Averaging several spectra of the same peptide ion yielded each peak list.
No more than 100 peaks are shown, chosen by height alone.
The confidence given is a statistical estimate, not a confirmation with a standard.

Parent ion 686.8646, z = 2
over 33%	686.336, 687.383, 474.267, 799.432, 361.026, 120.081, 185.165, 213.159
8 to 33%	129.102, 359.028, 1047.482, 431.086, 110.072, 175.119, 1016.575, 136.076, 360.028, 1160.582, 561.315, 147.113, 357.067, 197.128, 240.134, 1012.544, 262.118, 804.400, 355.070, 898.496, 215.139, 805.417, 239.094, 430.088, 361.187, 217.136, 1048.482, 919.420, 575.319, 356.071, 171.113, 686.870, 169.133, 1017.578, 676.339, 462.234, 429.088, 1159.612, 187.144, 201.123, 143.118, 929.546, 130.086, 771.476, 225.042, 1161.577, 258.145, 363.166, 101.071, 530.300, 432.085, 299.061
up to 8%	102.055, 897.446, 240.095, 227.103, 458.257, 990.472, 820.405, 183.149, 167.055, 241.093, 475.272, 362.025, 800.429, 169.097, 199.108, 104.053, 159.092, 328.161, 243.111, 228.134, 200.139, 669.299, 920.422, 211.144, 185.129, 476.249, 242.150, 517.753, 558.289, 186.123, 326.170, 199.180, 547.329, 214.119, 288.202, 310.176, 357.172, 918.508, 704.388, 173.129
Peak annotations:
| m/z | ion |
|---|---|
| 175.119 | y1 |
| 288.202 | y2 |
| 561.315 | y4 |
| 676.339 | y5 |
| 804.400 | y7 |
| 919.420 | y8 |
| 990.472 | y9 |
| 1047.482 | y10 |
| 213.159 | b2 |
| 185.165 | a2 |
| 686.870 | precursor^2 |
| 242.150 | internal IGA |
| 357.172 | internal IGAD |
| 159.092 | immonium W |
| 805.417 | y7 isotope |
| 920.422 | y8 isotope |
| 1048.482 | y10 isotope |
Rank 1: LVIGADGAN[Deamidated]SWLR [99%]
PTMs: deamidation on N9
Molecular formula: C61H97N17O19
Monoisotopic mass: 1371.7147 Da
Cleavages seen: 9 of 12
Order not fixed by the main ion series: L1-V2, G7-A8, S10-W11

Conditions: Species of origin: Escherichia coli. Fragmentation: HCD.